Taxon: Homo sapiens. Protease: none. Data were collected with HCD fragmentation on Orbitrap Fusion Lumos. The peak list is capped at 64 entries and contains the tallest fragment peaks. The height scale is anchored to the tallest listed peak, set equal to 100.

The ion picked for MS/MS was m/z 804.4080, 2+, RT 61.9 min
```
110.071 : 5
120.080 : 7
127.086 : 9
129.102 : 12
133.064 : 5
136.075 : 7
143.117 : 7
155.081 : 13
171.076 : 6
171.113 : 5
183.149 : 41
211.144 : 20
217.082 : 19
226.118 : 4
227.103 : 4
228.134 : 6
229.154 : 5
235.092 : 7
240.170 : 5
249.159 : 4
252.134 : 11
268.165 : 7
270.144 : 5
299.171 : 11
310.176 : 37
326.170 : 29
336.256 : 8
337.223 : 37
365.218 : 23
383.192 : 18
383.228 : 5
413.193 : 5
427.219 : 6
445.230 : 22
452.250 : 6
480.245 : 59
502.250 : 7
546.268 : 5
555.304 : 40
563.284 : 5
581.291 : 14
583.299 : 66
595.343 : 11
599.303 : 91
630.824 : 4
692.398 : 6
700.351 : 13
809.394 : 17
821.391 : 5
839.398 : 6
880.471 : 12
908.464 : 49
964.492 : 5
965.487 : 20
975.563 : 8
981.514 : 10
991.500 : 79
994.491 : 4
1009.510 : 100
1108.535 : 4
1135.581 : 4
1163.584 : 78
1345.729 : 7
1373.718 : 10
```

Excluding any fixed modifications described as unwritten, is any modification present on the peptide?
No, none to report.

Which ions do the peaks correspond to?
y_2 +DT (235.092), y_4 +PI (445.230), y_5 +G (502.250), y_6 +P (599.303), y_7 +T (700.351), b_2 +AV (171.113), b_3 +Q (299.171), b_5 +FH (583.299), b_7 +PE (809.394), b_8 +V (908.464), b_9 +T (1009.510), b_11 +PG (1163.584), b_12(2+) +P (630.824), b_13 +I (1373.718), y_2-H2O (217.082), y_4-H2O (427.219), y_6-H2O (581.291), b_9-H2O (991.500), a_2 (143.117), a_5 (555.304), a_8 (880.471), a_9 (981.514), a_13 (1345.729), internal-PG-CO (127.086), internal-PG (155.081), internal-PI-CO (183.149), internal-PI (211.144), internal-PE (227.103), internal-VQ (228.134), internal-PGP (252.134), internal-GPI (268.165), internal-PEV (326.170), internal-PGPI (365.218), internal-GPID (383.192), internal-QFH (413.193), internal-PGPID (480.245), H immonium (110.071), F immonium (120.080)

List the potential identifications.
AVQFHPEVTPGPIDT
ID confidence: 0.99

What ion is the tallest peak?
The signal at m/z 1009.510 corresponds to b_9, namely the first 9 residues (AVQFHPEVT), charge 1+.

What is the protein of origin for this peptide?
Carbamoyl-phosphate synthase [ammonia], mitochondrial (CPS1, P31327), residues 373 to 387.